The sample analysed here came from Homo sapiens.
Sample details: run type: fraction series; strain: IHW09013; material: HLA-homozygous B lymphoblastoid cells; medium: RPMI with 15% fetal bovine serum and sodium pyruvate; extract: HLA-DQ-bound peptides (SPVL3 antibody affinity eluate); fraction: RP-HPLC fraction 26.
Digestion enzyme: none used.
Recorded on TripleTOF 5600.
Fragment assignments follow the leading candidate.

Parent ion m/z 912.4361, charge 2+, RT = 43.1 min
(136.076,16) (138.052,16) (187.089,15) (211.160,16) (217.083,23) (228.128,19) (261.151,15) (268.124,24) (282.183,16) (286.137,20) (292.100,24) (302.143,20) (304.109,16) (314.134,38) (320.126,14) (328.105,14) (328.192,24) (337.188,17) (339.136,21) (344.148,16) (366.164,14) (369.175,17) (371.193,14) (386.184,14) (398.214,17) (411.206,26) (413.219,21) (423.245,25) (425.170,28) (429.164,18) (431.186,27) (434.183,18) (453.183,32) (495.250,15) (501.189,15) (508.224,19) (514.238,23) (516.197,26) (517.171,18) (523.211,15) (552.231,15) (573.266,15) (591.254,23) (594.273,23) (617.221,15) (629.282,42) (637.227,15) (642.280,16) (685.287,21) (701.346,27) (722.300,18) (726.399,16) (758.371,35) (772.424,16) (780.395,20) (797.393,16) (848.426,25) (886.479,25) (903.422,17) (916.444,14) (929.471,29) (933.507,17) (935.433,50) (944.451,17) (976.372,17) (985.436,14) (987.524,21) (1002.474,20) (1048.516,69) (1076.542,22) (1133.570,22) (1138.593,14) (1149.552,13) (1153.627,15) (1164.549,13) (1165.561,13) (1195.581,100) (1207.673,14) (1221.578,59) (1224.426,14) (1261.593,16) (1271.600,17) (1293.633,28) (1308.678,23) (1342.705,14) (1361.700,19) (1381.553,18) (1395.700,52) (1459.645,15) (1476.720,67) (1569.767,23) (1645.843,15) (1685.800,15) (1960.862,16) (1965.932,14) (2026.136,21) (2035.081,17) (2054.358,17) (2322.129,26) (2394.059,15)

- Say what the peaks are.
  935.43 (y8); 1048.52 (y9); 1195.58 (y10); 1308.68 (y11); 1395.70 (y12); 429.16 (b4); 516.20 (b5); 629.28 (b6); 217.08 (y2-H2O); 797.39 (y14-H2O++); 1459.65 (b13-NH3); 903.42 (parent-H2O++); 314.13 (internal PDT); 344.15 (internal DID)

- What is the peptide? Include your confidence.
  {"DPDTSLFINVCRDIDT": "99%"}

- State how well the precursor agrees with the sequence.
  The deviation from the calculated m/z of 912.4276 is +9.3 ppm.